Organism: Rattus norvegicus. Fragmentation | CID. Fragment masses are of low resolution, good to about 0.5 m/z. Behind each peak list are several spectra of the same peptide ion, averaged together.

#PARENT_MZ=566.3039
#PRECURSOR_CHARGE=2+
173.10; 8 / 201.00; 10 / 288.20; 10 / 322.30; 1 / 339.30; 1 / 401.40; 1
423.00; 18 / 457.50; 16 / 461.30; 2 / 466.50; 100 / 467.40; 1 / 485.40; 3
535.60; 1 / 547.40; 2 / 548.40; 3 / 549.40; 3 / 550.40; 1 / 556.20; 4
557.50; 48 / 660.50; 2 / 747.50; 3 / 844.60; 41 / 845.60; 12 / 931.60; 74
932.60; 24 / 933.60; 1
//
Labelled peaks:
- 466.50: y9++
- 931.60: y9
- 557.50: precursor-H2O++
- 844.60: y8
- 932.60: y9 isotope
- 423.00: y8++
- 457.50: y9-H2O++
- 845.60: y8 isotope
- 288.20: b3 or y2
- 173.10: a2
- 747.50: y7
- 401.40: y3
Likeliest peptide: TVSPSGSDLLR, probability 99%
PTMs: none; Bond coverage: 4 of 10; Source protein: Cysteine-rich secretory protein 1 (Crisp1, P12020); Taxon: Rattus norvegicus; Stretches of unproven order: T1-V2, S5-D8, L9-R11